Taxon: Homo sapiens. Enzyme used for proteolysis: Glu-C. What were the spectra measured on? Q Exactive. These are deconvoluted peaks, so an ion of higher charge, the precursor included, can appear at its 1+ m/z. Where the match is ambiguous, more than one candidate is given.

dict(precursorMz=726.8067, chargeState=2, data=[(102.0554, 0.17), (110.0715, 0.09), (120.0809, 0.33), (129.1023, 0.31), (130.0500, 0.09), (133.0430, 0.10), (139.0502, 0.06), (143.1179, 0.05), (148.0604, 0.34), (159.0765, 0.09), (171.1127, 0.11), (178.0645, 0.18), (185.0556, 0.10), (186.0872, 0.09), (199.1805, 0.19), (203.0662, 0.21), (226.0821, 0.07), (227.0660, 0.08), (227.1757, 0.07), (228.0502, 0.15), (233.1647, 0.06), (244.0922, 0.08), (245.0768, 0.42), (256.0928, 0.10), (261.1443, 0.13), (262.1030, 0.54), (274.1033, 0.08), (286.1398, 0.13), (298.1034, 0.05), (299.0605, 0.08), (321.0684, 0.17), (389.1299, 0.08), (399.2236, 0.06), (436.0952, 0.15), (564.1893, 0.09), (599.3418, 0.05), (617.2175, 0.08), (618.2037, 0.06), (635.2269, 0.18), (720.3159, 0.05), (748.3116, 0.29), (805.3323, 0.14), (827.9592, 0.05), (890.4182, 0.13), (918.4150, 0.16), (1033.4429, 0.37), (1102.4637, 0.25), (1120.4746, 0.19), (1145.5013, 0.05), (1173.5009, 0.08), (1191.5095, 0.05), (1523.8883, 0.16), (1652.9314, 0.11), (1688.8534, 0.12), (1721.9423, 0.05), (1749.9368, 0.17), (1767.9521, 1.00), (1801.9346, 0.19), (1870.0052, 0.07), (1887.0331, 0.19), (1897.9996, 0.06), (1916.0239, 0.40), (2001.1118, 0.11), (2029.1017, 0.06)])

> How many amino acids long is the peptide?
It has 13 residues.

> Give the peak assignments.
ion	m/z
y1	148.0604
y2	262.1030
b2	321.0684
b3	436.0952
b4	564.1893
b5	635.2269
b6	748.3116
b7	805.3323
b8	918.4150
b9	1033.4429
b10	1120.4746
b11	1191.5095
y1-H2O	130.0500
y2-H2O	244.0922
y2-NH3	245.0768
b5-H2O	617.2175
b5-NH3	618.2037
b10-H2O	1102.4637
b11-H2O	1173.5009
a1	133.0430
a6	720.3159
a8	890.4182
internal-DSA-H2O	256.0928
internal-DSA	274.1033
internal-GLD	286.1398
internal-LGLD	399.2236
Imm-E	102.0554

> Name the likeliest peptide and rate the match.
C(cam)C(cam)DKALGLDSANE
Match confidence: very high, 99%